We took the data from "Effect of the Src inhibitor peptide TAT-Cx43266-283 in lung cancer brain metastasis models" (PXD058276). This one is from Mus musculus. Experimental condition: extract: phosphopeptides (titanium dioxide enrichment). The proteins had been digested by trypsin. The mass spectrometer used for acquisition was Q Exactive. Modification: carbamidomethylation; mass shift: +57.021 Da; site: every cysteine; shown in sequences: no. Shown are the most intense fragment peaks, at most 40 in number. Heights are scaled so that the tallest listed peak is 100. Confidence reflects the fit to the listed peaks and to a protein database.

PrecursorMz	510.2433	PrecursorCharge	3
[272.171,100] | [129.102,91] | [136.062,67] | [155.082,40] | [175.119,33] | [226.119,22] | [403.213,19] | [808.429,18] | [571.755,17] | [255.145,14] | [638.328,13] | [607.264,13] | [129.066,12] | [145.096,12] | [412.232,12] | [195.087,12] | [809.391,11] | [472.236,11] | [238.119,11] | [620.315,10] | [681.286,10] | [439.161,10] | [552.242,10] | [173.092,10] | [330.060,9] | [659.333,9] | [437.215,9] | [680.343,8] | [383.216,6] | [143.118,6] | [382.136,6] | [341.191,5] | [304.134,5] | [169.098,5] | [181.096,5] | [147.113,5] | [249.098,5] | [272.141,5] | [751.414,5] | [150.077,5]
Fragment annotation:
* 175.119 = y1 +R
* 272.171 = y2 +P
* 607.264 = y5 +PAS[Phospho]
* 304.134 = y5^2
* 680.343 = b6
* 255.145 = y2-NH3
* 341.191 = y3-H3PO4
* 412.232 = y4-H3PO4
* 638.328 = y6-H3PO4
* 751.414 = y7-H3PO4
* 808.429 = y8-H3PO4
* 659.333 = y12-H3PO4^2
* 382.136 = internal DEH
* 437.215 = internal EHGL
* 439.161 = internal DEHG
Peptide candidates:
1. LKDEHGLEPAS[Phospho]PR: 0.99
Elemental formula: C62H102N19O24P | Monoisotopic mass: 1527.7083 Da | Precursor mass error: -0.1 ppm | Matched intensity: 38% | Bond coverage: 4 of 12 | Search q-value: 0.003 | Source protein: Chromodomain-helicase-DNA-binding protein 2 (Chd2, E9PZM4) | Protein positions: 1355-1367 | Species: Mus musculus | Precursor neutral mass: 1527.708 Da